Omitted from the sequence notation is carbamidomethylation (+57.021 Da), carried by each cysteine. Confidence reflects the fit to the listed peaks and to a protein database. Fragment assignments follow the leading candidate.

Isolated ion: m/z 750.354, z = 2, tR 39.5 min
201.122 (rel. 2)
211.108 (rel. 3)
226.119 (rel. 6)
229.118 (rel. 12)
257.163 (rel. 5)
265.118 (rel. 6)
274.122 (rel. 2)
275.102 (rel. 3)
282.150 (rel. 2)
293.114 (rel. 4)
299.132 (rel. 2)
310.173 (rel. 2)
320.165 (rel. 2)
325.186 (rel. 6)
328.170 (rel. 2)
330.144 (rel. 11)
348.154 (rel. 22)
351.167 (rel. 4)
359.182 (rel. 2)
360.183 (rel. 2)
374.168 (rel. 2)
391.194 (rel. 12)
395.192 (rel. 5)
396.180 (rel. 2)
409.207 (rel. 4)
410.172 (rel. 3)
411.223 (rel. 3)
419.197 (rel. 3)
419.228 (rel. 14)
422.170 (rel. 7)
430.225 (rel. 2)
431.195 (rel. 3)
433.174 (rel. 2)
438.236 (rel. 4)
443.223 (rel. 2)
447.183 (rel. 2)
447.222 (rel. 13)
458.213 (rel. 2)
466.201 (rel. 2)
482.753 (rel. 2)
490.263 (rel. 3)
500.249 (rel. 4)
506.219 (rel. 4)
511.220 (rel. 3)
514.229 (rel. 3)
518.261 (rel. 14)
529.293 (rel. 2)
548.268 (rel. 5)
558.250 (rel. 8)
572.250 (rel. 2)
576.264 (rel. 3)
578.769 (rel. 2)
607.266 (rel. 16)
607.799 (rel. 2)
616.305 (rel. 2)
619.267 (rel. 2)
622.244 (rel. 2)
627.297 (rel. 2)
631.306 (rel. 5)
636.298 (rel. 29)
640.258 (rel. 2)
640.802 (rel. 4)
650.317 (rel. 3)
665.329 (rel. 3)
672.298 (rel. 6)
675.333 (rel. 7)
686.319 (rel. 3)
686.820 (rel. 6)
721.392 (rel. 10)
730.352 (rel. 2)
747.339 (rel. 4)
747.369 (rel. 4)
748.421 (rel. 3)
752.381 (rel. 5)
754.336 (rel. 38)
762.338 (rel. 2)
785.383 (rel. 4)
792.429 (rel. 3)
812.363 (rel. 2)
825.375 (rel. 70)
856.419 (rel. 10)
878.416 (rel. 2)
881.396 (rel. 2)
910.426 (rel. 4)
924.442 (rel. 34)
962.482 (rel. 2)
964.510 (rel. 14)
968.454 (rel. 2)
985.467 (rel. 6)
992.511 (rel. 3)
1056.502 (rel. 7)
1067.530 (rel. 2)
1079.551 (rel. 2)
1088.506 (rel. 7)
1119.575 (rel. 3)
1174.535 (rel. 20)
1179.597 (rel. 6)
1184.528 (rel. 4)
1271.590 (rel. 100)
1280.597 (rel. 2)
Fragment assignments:
  391.194 y3
  506.219 y4
  607.266 y5
  754.336 y6
  825.375 y7
  924.442 y8
  1174.535 y10
  1271.590 y11
  636.298 y11^2
  686.820 y12^2
  229.118 b2
  576.264 b5
  675.333 b6
  374.168 y3-17
  578.769 y10-18^2
  627.297 y11-18^2
  211.108 b2-18
  395.192 b4-18
  558.250 b5-18
  201.122 a2
  548.268 a5
  330.144 int. PSY-18
  348.154 int. PSY
  419.228 int. VAFT
  447.222 int. PSYV
  518.261 int. PSYVA
  665.329 int. PSYVAF
Best match: (+26.02)-TTPSYVAFTDSER (0.85)
Modified residues: an acetaldehyde adduct on the N-terminus; Theoretical neutral mass: 1498.6940 Da; Bonds covered: 9 of 12; Precursor neutral mass: 1498.693 Da; Residues whose order the peaks leave open: S4-Y5, S11-R13

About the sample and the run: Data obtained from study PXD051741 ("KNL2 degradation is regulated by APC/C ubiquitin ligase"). Biological source: Arabidopsis thaliana. Proteins were subjected to digestion with trypsin. Spectra from maXis.